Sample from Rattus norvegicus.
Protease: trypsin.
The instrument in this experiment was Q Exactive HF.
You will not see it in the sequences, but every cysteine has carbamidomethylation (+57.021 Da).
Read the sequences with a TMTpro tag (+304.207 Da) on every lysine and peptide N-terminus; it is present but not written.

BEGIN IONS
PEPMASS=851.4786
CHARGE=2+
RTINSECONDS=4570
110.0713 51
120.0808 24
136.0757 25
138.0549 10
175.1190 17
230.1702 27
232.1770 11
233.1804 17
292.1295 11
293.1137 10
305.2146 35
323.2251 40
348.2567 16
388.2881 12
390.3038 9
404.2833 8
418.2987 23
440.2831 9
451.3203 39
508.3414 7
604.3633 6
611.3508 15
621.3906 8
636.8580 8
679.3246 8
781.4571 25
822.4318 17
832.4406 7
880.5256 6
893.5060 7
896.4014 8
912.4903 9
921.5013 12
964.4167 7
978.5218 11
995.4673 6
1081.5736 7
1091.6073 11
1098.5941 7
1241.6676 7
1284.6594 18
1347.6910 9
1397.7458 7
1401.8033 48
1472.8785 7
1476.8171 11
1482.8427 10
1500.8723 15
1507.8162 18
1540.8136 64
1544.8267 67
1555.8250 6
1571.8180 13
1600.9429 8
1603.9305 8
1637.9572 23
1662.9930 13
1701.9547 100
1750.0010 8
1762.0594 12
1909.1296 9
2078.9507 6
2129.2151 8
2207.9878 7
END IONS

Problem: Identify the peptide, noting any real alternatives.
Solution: LGEW[+31.9898]VGLCK
How sure: 90%
Close rivals: -

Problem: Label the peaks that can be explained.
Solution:
* 451.3203 = y1
* 611.3508 = y2
* 781.4571 = y4
* 880.5256 = y5
* 1098.5941 = y6
* 1284.6594 = y8
* 418.2987 = b1
* 604.3633 = b3
* 822.4318 = b4
* 921.5013 = b5
* 978.5218 = b6
* 1091.6073 = b7
* 1081.5736 = y6-NH3
* 390.3038 = a1
* 893.5060 = a5
* 1701.9547 = precursor
* 305.2146 = cleaved tag

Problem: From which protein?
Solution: Small ribosomal subunit protein eS12 (Rps12, P63324), residues 85 to 93 (not unique: other genes encoding it, 8).

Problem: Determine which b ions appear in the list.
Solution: b1, b3, b4, b5, b6 and b7.

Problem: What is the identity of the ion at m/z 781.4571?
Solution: The peak at m/z 781.4571 is y4: the last 4 residues (GLCK), charge 1+.